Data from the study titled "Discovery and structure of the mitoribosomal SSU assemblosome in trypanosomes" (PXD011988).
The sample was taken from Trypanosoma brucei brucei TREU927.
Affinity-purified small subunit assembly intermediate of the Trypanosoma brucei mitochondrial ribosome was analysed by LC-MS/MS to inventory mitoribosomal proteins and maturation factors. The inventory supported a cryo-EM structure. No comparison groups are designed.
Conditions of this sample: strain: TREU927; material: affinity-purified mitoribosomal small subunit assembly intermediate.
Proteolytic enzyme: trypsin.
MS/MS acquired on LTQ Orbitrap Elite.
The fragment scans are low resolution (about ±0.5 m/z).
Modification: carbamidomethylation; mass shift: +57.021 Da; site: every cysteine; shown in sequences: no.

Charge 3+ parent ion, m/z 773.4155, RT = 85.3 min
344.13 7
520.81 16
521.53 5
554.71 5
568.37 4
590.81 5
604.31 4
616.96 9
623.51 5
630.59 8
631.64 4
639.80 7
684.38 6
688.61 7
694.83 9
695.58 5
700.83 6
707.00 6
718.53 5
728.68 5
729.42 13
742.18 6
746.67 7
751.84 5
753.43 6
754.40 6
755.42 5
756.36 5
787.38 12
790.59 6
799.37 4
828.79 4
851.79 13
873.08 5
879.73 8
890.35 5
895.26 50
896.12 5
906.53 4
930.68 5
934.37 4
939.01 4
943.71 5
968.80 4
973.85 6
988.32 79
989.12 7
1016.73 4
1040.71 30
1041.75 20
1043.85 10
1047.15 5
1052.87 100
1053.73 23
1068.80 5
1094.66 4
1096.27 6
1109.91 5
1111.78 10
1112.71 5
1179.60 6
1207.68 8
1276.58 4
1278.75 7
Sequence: none found